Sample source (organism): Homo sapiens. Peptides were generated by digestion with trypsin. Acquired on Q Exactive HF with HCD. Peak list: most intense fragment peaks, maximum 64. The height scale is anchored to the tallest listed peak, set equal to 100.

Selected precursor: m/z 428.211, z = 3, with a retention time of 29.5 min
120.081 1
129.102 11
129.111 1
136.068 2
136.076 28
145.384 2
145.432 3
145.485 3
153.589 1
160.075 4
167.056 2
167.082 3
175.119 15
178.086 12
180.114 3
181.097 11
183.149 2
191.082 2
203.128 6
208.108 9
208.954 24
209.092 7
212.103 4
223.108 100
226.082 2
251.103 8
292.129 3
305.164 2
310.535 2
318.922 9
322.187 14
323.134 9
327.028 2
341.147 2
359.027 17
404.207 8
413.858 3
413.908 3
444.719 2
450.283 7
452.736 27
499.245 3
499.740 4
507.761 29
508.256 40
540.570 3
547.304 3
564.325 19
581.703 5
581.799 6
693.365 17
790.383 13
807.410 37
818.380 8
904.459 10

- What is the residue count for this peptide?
  10 residues long.

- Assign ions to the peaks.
  y_1 +R (175.119) | y_2 +F (322.187) | y_3 +K (450.283) | y_4 +N (564.325) | y_5 +E (693.365) | y_6 +N (807.410) | y_6++ (404.207) | y_7 +P (904.459) | y_7++ (452.736) | b_2 +SY (251.103) | y_2-NH3 (305.164) | y_4-NH3 (547.304) | y_6-NH3 (790.383) | y_8-H2O++ (507.761) | y_8-NH3++ (508.256) | a_2 (223.108) | internal-PN (212.103) | internal-YQ (292.129) | internal-PNE-H2O (323.134) | internal-PNE (341.147) | imm(F) (120.081) | imm(Y) (136.076)

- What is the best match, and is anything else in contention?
  SYQPNENKFR
Estimated confidence: almost certain
Other contenders: nothing close

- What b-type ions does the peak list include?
  b2.